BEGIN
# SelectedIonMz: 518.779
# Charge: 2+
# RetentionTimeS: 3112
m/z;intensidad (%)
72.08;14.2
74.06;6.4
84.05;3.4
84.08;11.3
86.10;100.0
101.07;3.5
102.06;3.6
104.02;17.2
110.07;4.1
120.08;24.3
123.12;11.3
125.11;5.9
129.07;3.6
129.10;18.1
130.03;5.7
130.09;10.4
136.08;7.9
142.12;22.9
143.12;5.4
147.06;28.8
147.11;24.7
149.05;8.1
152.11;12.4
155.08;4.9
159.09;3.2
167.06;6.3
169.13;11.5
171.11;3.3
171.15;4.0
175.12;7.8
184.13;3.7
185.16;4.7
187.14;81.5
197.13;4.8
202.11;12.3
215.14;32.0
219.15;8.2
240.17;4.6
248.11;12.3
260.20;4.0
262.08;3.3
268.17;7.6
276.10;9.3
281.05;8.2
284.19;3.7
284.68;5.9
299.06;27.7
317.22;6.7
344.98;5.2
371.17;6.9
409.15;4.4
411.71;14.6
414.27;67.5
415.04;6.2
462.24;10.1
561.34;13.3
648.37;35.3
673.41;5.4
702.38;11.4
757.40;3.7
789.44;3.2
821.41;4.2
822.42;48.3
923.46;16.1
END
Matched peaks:
74.06 imm(T)
84.08 imm(K-NH3)
86.10 imm(L/I)
120.08 imm(F)
129.10 y1-H2O
130.09 y1-NH3
143.12 int. GI-CO
147.11 y1
155.08 int. PG
171.11 int. GI
187.14 a2
197.13 b2-H2O
215.14 b2
248.11 int. TC(pam)-CO
260.20 y2
262.08 int. C(pam)S
268.17 int. PGI
276.10 int. TC(pam)
317.22 y3
371.17 b3-H2O
409.15 int. C(pam)SF
411.71 y7 2+
414.27 y4
462.24 y8 2+
561.34 y5
648.37 y6
822.42 y7
923.46 y8
Match: LTC(pam)SFPGIK
Match probability: 90%
Modifications: propionamide on C3
Formula: C47H77N11O13S
Monoisotopic mass: 1035.5423 Da
Explained intensity: 66%
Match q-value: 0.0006
Species: Ectocarpus siliculosus
Neutral mass: 1035.543 Da
Order not shown by the fragments: none

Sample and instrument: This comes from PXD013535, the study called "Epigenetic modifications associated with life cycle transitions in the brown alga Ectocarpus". Source species: Ectocarpus siliculosus. Conditions of this sample: strain: Ec32; material: histones from isolated nuclei; extract: acid-extracted histones, SDS-PAGE gel band, protease digest. For digestion, trypsin was used. The instrument was Q Exactive HF-X, and the fragmentation method was HCD.